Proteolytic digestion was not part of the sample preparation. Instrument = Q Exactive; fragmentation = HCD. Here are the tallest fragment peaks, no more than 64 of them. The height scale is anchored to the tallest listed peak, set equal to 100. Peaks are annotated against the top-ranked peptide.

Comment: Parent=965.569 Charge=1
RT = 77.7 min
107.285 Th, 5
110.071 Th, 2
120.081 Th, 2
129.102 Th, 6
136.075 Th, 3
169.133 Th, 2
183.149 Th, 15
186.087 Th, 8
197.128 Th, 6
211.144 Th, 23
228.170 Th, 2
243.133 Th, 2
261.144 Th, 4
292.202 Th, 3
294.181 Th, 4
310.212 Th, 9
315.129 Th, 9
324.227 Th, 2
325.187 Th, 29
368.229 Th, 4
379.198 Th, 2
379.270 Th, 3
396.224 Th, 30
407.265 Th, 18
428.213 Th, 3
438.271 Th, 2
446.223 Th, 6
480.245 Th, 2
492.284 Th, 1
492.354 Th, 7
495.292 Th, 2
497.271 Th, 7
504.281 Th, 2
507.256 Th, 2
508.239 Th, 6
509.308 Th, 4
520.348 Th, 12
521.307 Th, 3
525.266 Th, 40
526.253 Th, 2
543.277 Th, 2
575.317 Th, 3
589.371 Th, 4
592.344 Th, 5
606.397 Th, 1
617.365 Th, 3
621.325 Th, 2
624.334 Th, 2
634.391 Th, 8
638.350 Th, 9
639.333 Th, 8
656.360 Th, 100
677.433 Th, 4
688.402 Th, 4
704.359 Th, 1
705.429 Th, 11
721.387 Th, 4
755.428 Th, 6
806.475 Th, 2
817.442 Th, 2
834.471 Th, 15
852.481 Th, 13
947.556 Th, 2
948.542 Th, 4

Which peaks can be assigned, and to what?
y6 = 656.36, int. PINAE = 525.27, int. PINA = 396.22, int. PIN = 325.19, b2 = 211.14, b4 = 407.27, b8 = 834.47, a2 = 183.15, y8 = 852.48, b5 = 520.35, b7 = 705.43, b3 = 310.21, int. NAE = 315.13, y6-18 = 638.35, b6 = 634.39, int. NA = 186.09, y6-17 = 639.33, a5 = 492.35, y7 = 755.43, y4 = 446.22, int. PV = 197.13, int. PVPINA = 592.34, int. PVP = 294.18, b7-17 = 688.40, a7 = 677.43, y2 = 261.14, parent-17 = 948.54, a4 = 379.27, y4-18 = 428.21, b6-17 = 617.37, int. PVPIN = 521.31, int. PV-28 = 169.13, parent-18 = 947.56, a8 = 806.48, y2-18 = 243.13, b8-17 = 817.44, a6 = 606.40

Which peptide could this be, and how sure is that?
1. IPVPINAEL, secure

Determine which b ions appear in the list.
b2, b3, b4, b5, b6, b7 and b8.

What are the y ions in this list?
y2, y4, y6, y7 and y8.